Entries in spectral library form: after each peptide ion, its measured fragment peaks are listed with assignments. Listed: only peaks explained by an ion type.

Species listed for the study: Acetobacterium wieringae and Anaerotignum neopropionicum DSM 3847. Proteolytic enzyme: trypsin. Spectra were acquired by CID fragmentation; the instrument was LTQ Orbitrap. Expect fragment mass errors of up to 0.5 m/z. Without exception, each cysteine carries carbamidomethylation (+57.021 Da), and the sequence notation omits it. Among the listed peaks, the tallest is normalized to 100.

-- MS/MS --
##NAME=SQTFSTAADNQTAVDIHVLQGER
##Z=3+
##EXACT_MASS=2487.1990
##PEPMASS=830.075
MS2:
299.21;8% = b3-18
446.22;7% = b4-18
533.69;8% = y9^2
602.35;6% = y5
652.43;5% = b6
669.40;7% = y12^2
705.42;7% = b7-18
723.45;5% = b7
790.62;16% = y14^2
794.54;4% = b8
848.04;24% = y15^2
883.66;99% = y16^2
919.15;47% = y17^2
969.44;34% = y18^2
1013.21;79% = y19^2
1066.60;5% = y9
1086.63;100% = y20^2
1137.00;73% = y21^2
Match probability: 0.99

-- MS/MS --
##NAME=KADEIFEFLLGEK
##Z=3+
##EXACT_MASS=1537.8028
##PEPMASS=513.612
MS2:
333.42;80% = y3
446.31;35% = y4
490.70;41% = b8^2
491.78;66% = y8^2
557.36;100% = b5
559.50;30% = y5
603.78;40% = b10^2 or y10-18^2
696.83;72% = b12^2 or y12-18^2
706.47;90% = y6
833.30;76% = b7
835.32;40% = y7
Match probability: 0.99

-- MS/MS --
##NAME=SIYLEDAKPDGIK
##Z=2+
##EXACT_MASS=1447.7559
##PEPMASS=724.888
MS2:
317.27;62% = y3
477.09;27% = b4
486.89;18% = y9^2
529.46;90% = y5
543.63;24% = y10^2
578.39;17% = a5
625.09;100% = y11^2
640.44;19% = y6-17
657.35;19% = y6
710.48;14% = y7-18
715.81;41% = precursor-18^2
955.46;20% = y9-17
1085.88;33% = y10
1132.58;33% = b10
1248.57;18% = y11
Match probability: 0.98

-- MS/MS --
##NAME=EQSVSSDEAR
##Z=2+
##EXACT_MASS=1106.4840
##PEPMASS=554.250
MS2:
175.14;3% = y1
240.10;5% = b2-18
258.24;2% = b2
327.16;4% = b3-18
375.42;3% = y3
426.21;22% = b4-18
513.30;4% = b5-18
577.56;11% = y5
646.38;4% = y6-18
664.42;100% = y6
665.44;2% = y6 isotope
763.52;3% = y7
844.48;6% = b8-18
850.38;10% = y8
Match probability: 0.99